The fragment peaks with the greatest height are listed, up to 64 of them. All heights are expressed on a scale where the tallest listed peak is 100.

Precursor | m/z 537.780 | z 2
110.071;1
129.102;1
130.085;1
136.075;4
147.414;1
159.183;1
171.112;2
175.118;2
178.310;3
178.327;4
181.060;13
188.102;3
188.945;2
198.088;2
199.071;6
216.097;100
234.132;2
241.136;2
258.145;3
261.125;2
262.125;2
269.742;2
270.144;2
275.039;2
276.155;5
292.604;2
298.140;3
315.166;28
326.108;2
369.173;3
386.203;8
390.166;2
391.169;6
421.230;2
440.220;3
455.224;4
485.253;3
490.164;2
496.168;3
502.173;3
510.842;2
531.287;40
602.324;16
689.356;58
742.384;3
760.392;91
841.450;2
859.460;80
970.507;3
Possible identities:
1. SQVASAPSTAR - very high
Calculated monoisotopic mass: 1073.5465 Da
Peaks accounted for: 175.12 is y1, 531.29 is y5, 602.32 is y6, 689.36 is y7, 760.39 is y8, 859.46 is y9, 216.10 is b2, 315.17 is b3, 386.20 is b4, 742.38 is y8-H2O, 841.45 is y9-H2O, 421.23 is y9-H2O^2, 485.25 is y10-H2O^2, 198.09 is b2-H2O, 199.07 is b2-NH3, 298.14 is b3-NH3, 369.17 is b4-NH3, 455.22 is b5-H2O, 188.10 is a2, 171.11 is int VA, 258.15 is int VAS

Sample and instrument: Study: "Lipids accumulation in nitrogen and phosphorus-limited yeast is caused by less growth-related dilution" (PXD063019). Species in the dataset: Yarrowia lipolytica and Rhodotorula toruloides. Conditions of this sample: strain: IFO0880; material: cells; method: label-free data-dependent acquisition, Orbitrap Fusion Lumos. The digesting enzyme was trypsin. The data were collected using HCD fragmentation.